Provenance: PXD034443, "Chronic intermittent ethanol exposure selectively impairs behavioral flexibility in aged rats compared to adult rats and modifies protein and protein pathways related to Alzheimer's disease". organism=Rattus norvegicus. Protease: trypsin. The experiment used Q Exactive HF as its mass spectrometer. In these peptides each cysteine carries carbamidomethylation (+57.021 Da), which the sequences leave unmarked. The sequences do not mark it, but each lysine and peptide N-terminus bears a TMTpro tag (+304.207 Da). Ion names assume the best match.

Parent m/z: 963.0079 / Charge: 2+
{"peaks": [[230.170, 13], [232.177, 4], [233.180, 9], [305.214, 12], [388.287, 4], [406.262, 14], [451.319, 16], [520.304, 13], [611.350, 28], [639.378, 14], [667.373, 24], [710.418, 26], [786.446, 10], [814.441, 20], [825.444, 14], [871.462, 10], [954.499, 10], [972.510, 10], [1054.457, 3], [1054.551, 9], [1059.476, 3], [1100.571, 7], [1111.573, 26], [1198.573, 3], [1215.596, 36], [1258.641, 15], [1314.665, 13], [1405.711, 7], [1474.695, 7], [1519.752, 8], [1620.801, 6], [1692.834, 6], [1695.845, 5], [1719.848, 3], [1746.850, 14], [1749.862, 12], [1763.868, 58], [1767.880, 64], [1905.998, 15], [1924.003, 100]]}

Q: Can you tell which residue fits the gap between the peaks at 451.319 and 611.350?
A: The match is cysteine (C) with carbamidomethylation: gap 160.031, residue mass 160.031.

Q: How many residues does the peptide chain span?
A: It contains 11 residues.

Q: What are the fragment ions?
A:
451.319  y1
611.350  y2
710.418  y3
825.444  y4
1054.551  y6
1111.573  y7
1258.641  y8
1405.711  y9
1519.752  y10
406.262  b1
520.304  b2
667.373  b3
814.441  b4
871.462  b5
972.510  b6
1100.571  b7
1215.596  b8
1314.665  b9
1474.695  b10
1198.573  b8-NH3
639.378  a3
786.446  a4
954.499  p-NH3++
305.214  intact tag

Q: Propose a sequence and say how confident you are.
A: TNFFGTQDVCK, probability 99%

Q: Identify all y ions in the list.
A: y1, y2, y3, y4, y6, y7, y8, y9 and y10.